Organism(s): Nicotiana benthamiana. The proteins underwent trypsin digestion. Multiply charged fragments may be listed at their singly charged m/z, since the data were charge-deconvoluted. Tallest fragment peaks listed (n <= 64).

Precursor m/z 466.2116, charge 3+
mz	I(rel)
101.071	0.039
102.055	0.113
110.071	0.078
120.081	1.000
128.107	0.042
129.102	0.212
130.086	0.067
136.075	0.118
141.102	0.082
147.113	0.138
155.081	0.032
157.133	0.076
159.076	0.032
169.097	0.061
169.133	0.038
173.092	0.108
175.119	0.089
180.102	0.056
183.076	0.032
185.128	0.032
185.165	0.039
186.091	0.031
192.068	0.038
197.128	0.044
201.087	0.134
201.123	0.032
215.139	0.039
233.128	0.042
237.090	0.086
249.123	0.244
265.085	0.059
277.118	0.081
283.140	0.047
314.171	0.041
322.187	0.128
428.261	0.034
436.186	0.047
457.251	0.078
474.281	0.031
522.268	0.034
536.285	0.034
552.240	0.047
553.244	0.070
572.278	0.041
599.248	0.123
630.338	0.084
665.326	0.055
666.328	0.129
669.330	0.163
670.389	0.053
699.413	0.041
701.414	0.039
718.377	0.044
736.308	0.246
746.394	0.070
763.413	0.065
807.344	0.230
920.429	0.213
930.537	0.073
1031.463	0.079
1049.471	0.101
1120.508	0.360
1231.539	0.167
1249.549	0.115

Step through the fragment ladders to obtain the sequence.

With a charge of 3+, the precursor at m/z 466.2116 amounts to 1395.613 Da as a neutral molecule.

Reading the y ions from the C-terminus, with water plus a proton (19.018) as the start:
y1 147.113: +128.095 = K
y3 436.186: +289.073 = possibly C(+57.02) + E (order not shown)
y4 599.248: +163.062 = Y
y5 736.308: +137.060 = H
y6 807.344: +71.036 = A
y7 920.429: +113.085 = L/I
y8 1049.471: +129.042 = E
y9 1120.508: +71.037 = A
y10 1249.549: +129.041 = E
From the final y ion to the full peptide (MH+): 147.07 = F

Sequence with mass gaps: FEAELAHY<289.073>K. Leu and Ile weigh the same, so both are written L.

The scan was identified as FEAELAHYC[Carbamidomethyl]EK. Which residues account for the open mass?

289.073 = C[Carbamidomethyl]E (calculated 289.073)
Total: 1395.613 Da calculated, 1395.613 Da from the precursor.

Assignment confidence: 0.99
Interpreted peaks:
102.055	imm. E
110.071	imm. H
120.081	imm. F
129.102	y1-H2O
130.086	y1-NH3
136.075	imm. Y
147.113	y1
157.133	LA-CO internal
173.092	EA-CO internal
183.076	EA-H2O internal
185.128	LA internal
201.087	EA internal
249.123	a2
277.118	b2
314.171	AEL internal
322.187	LAH internal
436.186	y3
599.248	y4
736.308	y5
807.344	y6
920.429	y7
1031.463	y8-H2O
1049.471	y8
1120.508	y9
1231.539	y10-H2O
1249.549	y10